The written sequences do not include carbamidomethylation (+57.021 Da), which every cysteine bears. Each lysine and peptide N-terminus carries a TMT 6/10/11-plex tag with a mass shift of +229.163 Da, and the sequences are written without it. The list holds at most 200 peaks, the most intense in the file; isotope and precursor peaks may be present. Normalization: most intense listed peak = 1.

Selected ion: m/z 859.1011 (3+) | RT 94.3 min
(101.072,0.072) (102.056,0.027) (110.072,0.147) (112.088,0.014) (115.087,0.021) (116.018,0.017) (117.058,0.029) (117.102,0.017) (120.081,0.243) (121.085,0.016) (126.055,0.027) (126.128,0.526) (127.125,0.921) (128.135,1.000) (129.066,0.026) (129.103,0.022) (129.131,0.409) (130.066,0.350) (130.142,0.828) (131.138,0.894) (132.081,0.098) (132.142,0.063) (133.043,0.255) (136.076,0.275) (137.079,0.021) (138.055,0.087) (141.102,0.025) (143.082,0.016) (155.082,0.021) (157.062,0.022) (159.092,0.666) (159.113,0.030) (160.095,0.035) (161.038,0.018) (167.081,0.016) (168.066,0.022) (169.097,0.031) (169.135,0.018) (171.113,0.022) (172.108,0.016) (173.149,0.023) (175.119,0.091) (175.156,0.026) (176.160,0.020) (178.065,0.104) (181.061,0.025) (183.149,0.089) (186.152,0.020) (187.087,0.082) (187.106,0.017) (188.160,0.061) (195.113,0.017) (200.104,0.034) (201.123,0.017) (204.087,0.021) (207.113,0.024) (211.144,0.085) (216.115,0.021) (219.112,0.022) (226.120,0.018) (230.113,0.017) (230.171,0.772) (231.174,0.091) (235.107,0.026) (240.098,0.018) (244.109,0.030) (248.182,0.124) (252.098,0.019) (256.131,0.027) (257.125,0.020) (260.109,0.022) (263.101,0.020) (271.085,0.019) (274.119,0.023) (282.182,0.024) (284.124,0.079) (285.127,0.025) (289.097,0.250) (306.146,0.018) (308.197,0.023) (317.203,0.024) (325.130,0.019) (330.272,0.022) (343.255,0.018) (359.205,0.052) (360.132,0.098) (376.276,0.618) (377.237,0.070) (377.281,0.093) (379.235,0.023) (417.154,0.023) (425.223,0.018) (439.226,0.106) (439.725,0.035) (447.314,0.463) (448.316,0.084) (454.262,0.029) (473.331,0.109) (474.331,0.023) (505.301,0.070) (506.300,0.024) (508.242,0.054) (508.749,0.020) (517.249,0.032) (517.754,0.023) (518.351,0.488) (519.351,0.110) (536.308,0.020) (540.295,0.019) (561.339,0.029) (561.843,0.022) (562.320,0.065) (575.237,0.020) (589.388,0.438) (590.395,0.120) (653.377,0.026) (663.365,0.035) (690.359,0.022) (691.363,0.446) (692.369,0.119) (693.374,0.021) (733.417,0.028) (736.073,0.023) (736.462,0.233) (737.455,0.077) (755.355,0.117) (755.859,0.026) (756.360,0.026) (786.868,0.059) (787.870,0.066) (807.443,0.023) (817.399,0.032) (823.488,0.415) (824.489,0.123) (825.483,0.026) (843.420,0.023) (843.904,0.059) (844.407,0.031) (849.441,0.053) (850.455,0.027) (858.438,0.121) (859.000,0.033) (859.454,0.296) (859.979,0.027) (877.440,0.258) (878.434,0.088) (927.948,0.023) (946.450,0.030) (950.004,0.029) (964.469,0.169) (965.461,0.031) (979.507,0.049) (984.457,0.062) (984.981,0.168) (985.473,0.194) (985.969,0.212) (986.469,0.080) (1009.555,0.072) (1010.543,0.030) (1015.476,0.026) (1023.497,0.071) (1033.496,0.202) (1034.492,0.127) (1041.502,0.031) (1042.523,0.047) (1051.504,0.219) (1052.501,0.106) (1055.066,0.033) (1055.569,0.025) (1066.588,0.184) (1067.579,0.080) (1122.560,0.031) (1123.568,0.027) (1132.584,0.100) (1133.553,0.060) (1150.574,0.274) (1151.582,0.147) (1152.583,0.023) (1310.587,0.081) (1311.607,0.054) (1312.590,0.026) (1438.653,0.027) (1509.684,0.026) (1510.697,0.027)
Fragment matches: 101.072 immonium Q, 102.056 immonium E, 115.087 internal-AA-CO, 120.081 immonium F, 121.085 immonium F 13C, 126.128 tag reporter, 127.125 tag reporter, 128.135 tag reporter, 129.066 internal-AG, 129.131 tag reporter, 130.142 tag reporter, 131.138 tag reporter, 132.142 tag reporter 13C, 133.043 immonium C(cam), 143.082 internal-AA, 159.092 immonium W, 160.095 immonium W 13C, 172.108 internal-QA-CO, 200.104 internal-QA, 207.113 internal-SF-CO, 216.115 internal-GW-CO, 219.112 internal-FA, 230.171 tag ion, 231.174 tag ion 13C, 235.107 internal-SF, 244.109 internal-GW, 257.125 internal-QAG, 260.109 internal-VC, 274.119 internal-WS, 289.097 internal-CQ, 306.146 internal-SFA, 360.132 internal-CQA, 376.276 y1, 377.237 b1, 377.281 y1 13C, 417.154 internal-CQAG, 447.314 y2, 448.316 y2 13C, 505.301 b2, 506.300 b2 13C, 518.351 y3, 519.351 y3 13C, 562.320 b3, 589.388 y4, 590.395 y4 13C, 663.365 a4, 691.363 b4, 692.369 b4 13C, 693.374 b4 13C2, 736.462 y5, 823.488 y6, 824.489 y6 13C, 849.441 a5, 877.440 b5, 946.450 b6-H2O, 964.469 b6, 1009.555 y7, 1033.496 b7-H2O, 1034.492 b7-H2O 13C, 1051.504 b7, 1052.501 b7 13C, 1066.588 y8, 1133.553 b8-NH3, 1150.574 b8, 1151.582 b8 13C, 1152.583 b8 13C2, 1310.587 b9, 1438.653 b10, 1509.684 b11, 1510.697 b11 13C
Top hit: FQGEWSSVCQAGWSFAAAK [99%]
PTMs: only the fixed ones; Formula: C112[13C]8H173N27[15N]2O32S; Calculated mass: 2574.2731 Da; Error: +3.2 ppm; Matched intensity: 70%; Bond coverage: 18 of 18; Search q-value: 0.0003; Protein: SRCR domain-containing protein (PRSS12, A0ABI7X0T3); Position in protein: 311-329

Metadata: The sample was taken from Felis catus. Sample conditions: material: serum. Protease: trypsin. Instrument = Q Exactive.